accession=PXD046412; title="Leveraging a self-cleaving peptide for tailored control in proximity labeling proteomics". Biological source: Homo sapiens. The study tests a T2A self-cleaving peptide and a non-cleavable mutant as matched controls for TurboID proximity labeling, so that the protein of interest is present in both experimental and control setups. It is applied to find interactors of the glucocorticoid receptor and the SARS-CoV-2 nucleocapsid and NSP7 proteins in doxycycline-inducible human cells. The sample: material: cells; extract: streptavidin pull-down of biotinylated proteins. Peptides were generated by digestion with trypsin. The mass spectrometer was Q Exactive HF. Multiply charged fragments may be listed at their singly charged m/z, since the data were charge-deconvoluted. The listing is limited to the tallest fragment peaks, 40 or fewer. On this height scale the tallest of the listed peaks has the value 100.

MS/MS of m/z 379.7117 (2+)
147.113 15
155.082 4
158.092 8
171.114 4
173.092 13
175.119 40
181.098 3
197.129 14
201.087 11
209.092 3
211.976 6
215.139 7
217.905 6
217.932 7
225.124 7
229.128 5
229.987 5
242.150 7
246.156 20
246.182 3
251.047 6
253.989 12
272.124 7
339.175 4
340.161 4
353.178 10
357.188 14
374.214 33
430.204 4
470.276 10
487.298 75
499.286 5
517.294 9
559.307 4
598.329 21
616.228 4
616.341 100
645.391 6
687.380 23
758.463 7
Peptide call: AAELQAR - very high
Modifications: none; Calculated mass: 757.4083 Da; Explained intensity: 71%; Bond coverage: 6 of 6; Measured neutral mass: 757.409 Da; Order taken from the database: none
Fragment ions: 616.341 is y(5)+, 487.298 is y(4)+, 175.119 is y(1)+, 374.214 is y(3)+, 687.380 is y(6)+, 598.329 is y(5)-H2O+, 246.156 is y(2)+, 357.188 is y(3)-NH3+, 173.092 is internal AE-CO, 201.087 is internal AE, 470.276 is y(4)-NH3+, 158.092 is y(1)-NH3+, 242.150 is internal LQ, 272.124 is b(3)+, 229.128 is y(2)-NH3+